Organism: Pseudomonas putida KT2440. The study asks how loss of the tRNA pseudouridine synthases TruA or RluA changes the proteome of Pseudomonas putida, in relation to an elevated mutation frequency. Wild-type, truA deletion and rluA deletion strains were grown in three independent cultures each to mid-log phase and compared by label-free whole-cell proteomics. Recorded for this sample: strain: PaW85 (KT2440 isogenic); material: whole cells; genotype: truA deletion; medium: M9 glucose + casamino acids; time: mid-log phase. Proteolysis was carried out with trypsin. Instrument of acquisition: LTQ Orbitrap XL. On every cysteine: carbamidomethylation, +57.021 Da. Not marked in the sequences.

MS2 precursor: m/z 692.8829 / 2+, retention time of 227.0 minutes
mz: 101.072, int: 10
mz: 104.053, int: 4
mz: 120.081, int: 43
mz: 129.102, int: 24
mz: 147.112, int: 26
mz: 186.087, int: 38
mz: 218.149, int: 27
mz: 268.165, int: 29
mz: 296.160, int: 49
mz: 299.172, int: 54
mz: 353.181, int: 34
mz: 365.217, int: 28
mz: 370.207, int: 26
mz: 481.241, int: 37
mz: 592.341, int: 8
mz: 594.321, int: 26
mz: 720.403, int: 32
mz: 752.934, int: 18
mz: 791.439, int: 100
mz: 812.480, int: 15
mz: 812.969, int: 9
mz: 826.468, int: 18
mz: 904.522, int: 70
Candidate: (pyro)-QAIGQLAQNLFAK
Estimated confidence: 99%
Modifications: cyclisation to pyroglutamate on the N-terminus | Elemental formula: C63H101N17O18 | Theoretical neutral mass: 1383.7510 Da | Precursor error: +0.1 ppm | Share of listed intensity explained: 91% | Backbone bonds with an ion: 9 of 12 | From protein: Arginine deiminase (arcA, Q88P52) | Residues: 247-259 | Organism: Pseudomonas putida | Measured neutral mass: 1383.751 Da | Stretches of unproven order: Q1-I3, N9-L10
Ion assignments:
mz,ion
101.072,imm(Q)
120.081,imm(F)
129.102,y1-H2O
147.112,y1
186.087,int(GQ)
218.149,y2
268.165,a3
296.160,b3
299.172,int(IGQ)
353.181,b4
365.217,y3
370.207,int(AIGQ)
481.241,b5
592.341,y5
594.321,b6
720.403,y6
791.439,y7
904.522,y8